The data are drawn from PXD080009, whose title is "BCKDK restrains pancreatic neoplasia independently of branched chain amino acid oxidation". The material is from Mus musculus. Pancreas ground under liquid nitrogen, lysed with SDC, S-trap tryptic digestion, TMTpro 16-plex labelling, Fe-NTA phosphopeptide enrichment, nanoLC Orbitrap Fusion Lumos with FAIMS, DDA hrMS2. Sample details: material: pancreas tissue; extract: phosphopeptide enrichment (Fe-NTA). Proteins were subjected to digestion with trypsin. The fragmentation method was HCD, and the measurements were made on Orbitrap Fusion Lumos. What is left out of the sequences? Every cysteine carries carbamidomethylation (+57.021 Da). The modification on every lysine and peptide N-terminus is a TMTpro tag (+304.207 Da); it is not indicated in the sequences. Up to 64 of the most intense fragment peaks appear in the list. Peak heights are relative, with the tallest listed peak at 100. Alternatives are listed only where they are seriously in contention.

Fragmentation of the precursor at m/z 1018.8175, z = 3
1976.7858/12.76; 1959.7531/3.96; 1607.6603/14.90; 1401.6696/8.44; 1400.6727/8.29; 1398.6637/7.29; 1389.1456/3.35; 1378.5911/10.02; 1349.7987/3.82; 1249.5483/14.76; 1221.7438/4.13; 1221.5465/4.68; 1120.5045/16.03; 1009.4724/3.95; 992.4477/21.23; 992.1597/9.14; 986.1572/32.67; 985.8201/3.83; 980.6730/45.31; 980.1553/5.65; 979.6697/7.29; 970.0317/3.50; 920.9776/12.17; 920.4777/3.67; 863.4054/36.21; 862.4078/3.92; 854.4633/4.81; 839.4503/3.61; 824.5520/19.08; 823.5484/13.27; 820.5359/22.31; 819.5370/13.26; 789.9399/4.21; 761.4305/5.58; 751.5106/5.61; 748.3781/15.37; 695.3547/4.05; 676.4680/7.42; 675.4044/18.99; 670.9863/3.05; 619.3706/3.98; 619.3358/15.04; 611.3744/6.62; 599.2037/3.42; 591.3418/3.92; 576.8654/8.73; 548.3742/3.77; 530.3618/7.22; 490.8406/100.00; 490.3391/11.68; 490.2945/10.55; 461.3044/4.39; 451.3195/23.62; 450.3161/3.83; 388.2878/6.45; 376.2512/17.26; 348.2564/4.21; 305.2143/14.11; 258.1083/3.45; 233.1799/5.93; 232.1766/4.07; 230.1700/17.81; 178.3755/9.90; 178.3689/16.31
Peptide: ANEEDEQEEGGDGAS(ph)GDPKK
Confidence: very strong
Modified residues: phosphorylation on S15 | Protein's organism: Mus musculus | Observed mass: 3053.431 Da
Annotated peaks: y3(2+) = 490.8406 | y3 = 980.6730 | b5 = 863.4054 | precursor-H3PO4(3+) = 986.1572 | y1 = 451.3195 | b6 = 992.4477 | y8-H3PO4(2+) = 675.4044 | b1 = 376.2512 | b7 = 1120.5045 | b4 = 748.3781 | b3 = 619.3358 | b12 = 1607.6603 | b8 = 1249.5483 | tag ion = 305.2143 | b17-H3PO4 = 1976.7858 | b2 = 490.2945 | b9 = 1378.5911 | y5(2+) = 576.8654 | int(PK) = 530.3618 | y6-H3PO4(2+) = 611.3744 | y10-H3PO4(2+) = 761.4305 | y12-H3PO4(2+) = 854.4633 | a8 = 1221.5465 | a1 = 348.2564 | y11-H3PO4(2+) = 789.9399 | y6-H3PO4 = 1221.7438 | b16 = 1959.7531 | a3 = 591.3418 | y8-H3PO4 = 1349.7987 | int(EQ) = 258.1083